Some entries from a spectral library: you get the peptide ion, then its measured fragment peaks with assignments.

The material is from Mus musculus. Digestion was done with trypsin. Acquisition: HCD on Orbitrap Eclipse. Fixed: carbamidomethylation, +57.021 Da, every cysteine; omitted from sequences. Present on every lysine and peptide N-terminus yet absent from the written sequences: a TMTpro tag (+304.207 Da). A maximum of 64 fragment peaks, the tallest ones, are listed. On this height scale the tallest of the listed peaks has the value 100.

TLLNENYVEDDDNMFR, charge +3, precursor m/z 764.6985
* 119.0491=4.0%
* 136.0757=53.7% [imm(Y)]
* 158.0923=3.9% [y1-NH3]
* 175.1189=17.2% [y1]
* 181.6028=10.9%
* 199.0710=3.0%
* 201.1231=5.1%
* 216.0977=4.8% [internal NE-CO]
* 226.0822=14.8% [internal NE-H2O]
* 227.0662=2.9%
* 228.1340=6.0% [internal LN]
* 233.0920=3.4%
* 235.1440=6.9%
* 244.0926=17.1% [internal NE]
* 250.1185=7.7%
* 305.1607=8.3% [y2-NH3]
* 305.2143=3.4% [intact tag]
* 316.7188=2.7%
* 322.1872=10.0% [y2]
* 323.0987=2.7%
* 344.1239=6.6%
* 345.1044=3.7% [internal DDN]
* 358.1356=5.0% [internal NEN]
* 378.2670=3.1% [a1]
* 388.2514=4.0%
* 406.2622=35.1% [b1]
* 436.2014=3.1% [y3-NH3]
* 438.2616=8.5%
* 443.1929=5.3%
* 453.2275=4.8% [y3]
* 460.1315=3.1% [internal DDDN]
* 491.3512=8.9% [a2]
* 501.3356=10.1% [b2-H2O]
* 519.3462=100.0% [b2]
* 550.2446=6.8% [y4-NH3]
* 567.2710=48.2% [y4]
* 571.1629=2.7%
* 576.8147=15.8%
* 591.1716=3.0%
* 604.4355=8.9% [a3]
* 631.4281=2.7%
* 632.4306=83.6% [b3]
* 665.2718=3.4% [y5-NH3]
* 682.2979=29.1% [y5]
* 718.4786=4.8% [a4]
* 746.4736=57.8% [b4]
* 780.2994=2.6% [y6-NH3]
* 797.3250=32.3% [y6]
* 847.5204=6.0% [a5]
* 875.5162=33.8% [b5]
* 895.3262=3.1% [y7-NH3]
* 912.3518=35.9% [y7]
* 961.5641=7.0% [a6]
* 972.5334=6.1% [b6-NH3]
* 989.5590=40.6% [b6]
* 1023.3835=18.5% [y8-H2O]
* 1041.3948=77.5% [y8]
* 1123.4510=2.6%
* 1124.6283=2.6% [a7]
* 1140.4628=48.7% [y9]
* 1152.6229=6.4% [b7]
* 1303.5264=10.0% [y10]
* 1304.5299=13.3% [y10 M+1]
* 1417.5685=4.8% [y11]
Conf.: 99%

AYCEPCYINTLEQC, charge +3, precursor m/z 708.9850
* 110.0715=4.8%
* 115.0869=7.6%
* 116.0168=4.0%
* 120.0810=7.2%
* 136.0760=39.5% [imm(Y)]
* 162.0221=13.3%
* 167.0816=3.7%
* 175.1192=6.0%
* 179.0487=41.2% [y1]
* 181.0610=6.7%
* 181.6013=18.5%
* 198.0875=4.3% [internal NT-H2O]
* 199.0715=7.5%
* 215.1394=3.9% [internal TL]
* 216.0981=8.6% [internal NT]
* 230.0961=9.8% [internal PC-CO]
* 230.1709=4.4%
* 240.0980=5.3%
* 243.1341=5.3% [internal LE]
* 249.1599=3.8%
* 258.0909=20.5% [internal PC]
* 289.0970=26.8% [y2-H2O]
* 290.0809=32.8% [y2-NH3]
* 305.2149=7.3% [intact tag]
* 307.1075=8.3% [y2]
* 311.1719=6.1% [internal INT-H2O]
* 324.1014=3.9% [internal YC]
* 329.1824=6.6% [internal INT]
* 330.1452=4.8%
* 348.2571=7.2% [a1]
* 376.2517=35.5% [b1]
* 393.1597=4.0%
* 401.1131=11.5%
* 410.1384=7.7%
* 414.6980=3.8%
* 421.1544=18.3% [internal PCY]
* 451.3202=14.1%
* 506.2434=4.5%
* 508.2879=3.9%
* 511.3198=5.9% [a2]
* 534.2381=10.6% [internal PCYI]
* 539.3151=42.3% [b2]
* 556.3419=6.2%
* 564.4045=4.0%
* 608.3365=24.4%
* 648.2809=4.8% [internal PCYIN]
* 671.3505=12.1% [a3]
* 699.3458=35.5% [b3]
* 731.3182=6.0%
* 737.3800=6.0%
* 749.3294=4.6% [internal PCYINT]
* 800.3935=21.5% [a4]
* 827.3859=6.3%
* 828.3884=100.0% [b4]
* 837.4465=21.0%
* 936.5148=10.6%
* 994.4619=21.5%
* 1007.5505=7.0%
* 1057.4791=6.3% [a6]
* 1067.4612=4.2% [b6-H2O]
* 1085.4705=25.6% [b6]
* 1220.5392=8.9% [a7]
* 1248.5343=18.7% [b7]
* 1361.6191=5.4% [b8]
Conf.: 99%

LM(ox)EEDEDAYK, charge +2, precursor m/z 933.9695
* 148.7492=4.2%
* 148.7539=3.3%
* 148.7585=7.0%
* 148.7638=11.2%
* 148.7691=7.0%
* 148.7737=3.4%
* 148.7784=4.5%
* 181.5978=3.5%
* 181.6050=3.4%
* 230.1703=17.1%
* 232.1770=3.6%
* 233.1804=8.1%
* 305.2147=16.7% [intact tag]
* 388.2877=3.8%
* 390.3038=19.8% [a1]
* 418.2987=35.5% [b1]
* 451.3202=32.0% [y1]
* 501.3359=5.7% [b2-CH4SO]
* 565.3342=4.1% [b2]
* 614.3839=20.0% [y2]
* 630.3789=7.2% [b3-CH4SO]
* 685.4210=40.4% [y3]
* 694.3747=3.2% [b3]
* 731.4272=2.8%
* 759.4217=9.8% [b4-CH4SO]
* 800.4484=10.6% [y4]
* 830.9200=4.3%
* 858.9509=10.6%
* 866.9301=7.7%
* 874.4483=18.2% [b5-CH4SO]
* 892.9642=6.4%
* 901.9694=100.0% [p-CH4SO^2+]
* 926.4579=3.9%
* 929.4901=15.5% [y5]
* 938.4466=7.2% [b5]
* 1003.4910=8.3% [b6-CH4SO]
* 1044.5183=10.2% [y6]
* 1067.4884=3.0% [b6]
* 1118.5179=36.9% [b7-CH4SO]
* 1173.5601=8.4% [y7]
* 1182.5170=11.9% [b7]
* 1189.5551=17.8% [b8-CH4SO]
* 1253.5543=7.5% [b8]
* 1284.5928=5.0% [y8-H2O]
* 1302.6021=5.9% [y8]
* 1324.6248=2.9%
* 1352.6188=14.8% [b9-CH4SO]
* 1385.6396=18.6% [y9-CH4SO]
* 1416.6190=4.8% [b9]
* 1449.6417=3.2% [y9]
* 1498.7257=8.2%
* 1570.7579=4.1%
* 1573.7690=8.0%
* 1624.7798=4.8%
* 1628.7938=2.9%
* 1629.7961=4.1%
* 1641.7972=21.4%
* 1642.7952=32.0%
* 1645.8071=20.1%
* 1647.8147=26.9%
* 1705.7882=4.6%
* 1706.7937=6.2%
* 1709.8068=5.7%
* 1711.8125=5.6%
Conf.: 99%

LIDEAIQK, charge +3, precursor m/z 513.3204
* 110.0716=1.6%
* 148.7610=1.6%
* 148.7663=1.6%
* 157.1338=2.8%
* 169.1339=4.2%
* 181.6030=1.2%
* 185.0560=1.2%
* 194.6479=3.0%
* 197.1287=3.7%
* 226.1640=3.8% [y1^2+]
* 229.1187=2.3% [internal ID]
* 230.1707=5.7%
* 232.1773=1.2%
* 233.1806=2.3%
* 242.1504=2.7% [internal IQ]
* 245.0772=9.6% [internal DE]
* 281.1884=15.6%
* 281.6804=12.6% [y2-NH3^2+]
* 290.1935=3.3% [y2^2+]
* 305.2151=12.1% [intact tag]
* 323.2257=1.4%
* 323.7090=2.0%
* 330.2250=4.7%
* 347.1641=1.7%
* 379.2251=1.2%
* 388.2887=4.7%
* 390.3045=7.3% [a1]
* 406.2627=1.6%
* 417.2970=1.3%
* 418.2994=33.9% [b1]
* 433.2738=5.8%
* 450.3181=2.2%
* 451.3207=66.3% [y1]
* 461.3051=1.5%
* 503.3885=2.0% [a2]
* 519.3470=2.1%
* 530.3806=1.2%
* 531.3836=31.5% [b2]
* 546.3582=13.1%
* 561.3690=9.5% [y2-H2O]
* 562.3531=37.7% [y2-NH3]
* 578.3776=1.9%
* 579.3798=67.9% [y2]
* 644.4680=1.7%
* 645.4084=2.0%
* 646.4108=65.9% [b3]
* 657.4268=1.6%
* 659.4427=11.7%
* 692.4642=10.1% [y3]
* 730.4799=27.4%
* 747.4589=12.2% [a4]
* 763.5018=1.4% [y4]
* 774.4521=3.1%
* 775.4536=100.0% [b4]
* 800.4855=1.9%
* 818.4962=14.0% [a5]
* 828.4805=3.2% [b5-H2O]
* 845.4886=2.7%
* 846.4906=90.7% [b5]
* 898.6060=1.3%
* 906.4069=1.2%
* 926.6013=3.1%
* 931.5798=1.7% [a6]
* 959.5748=5.7% [b6]
Conf.: 99%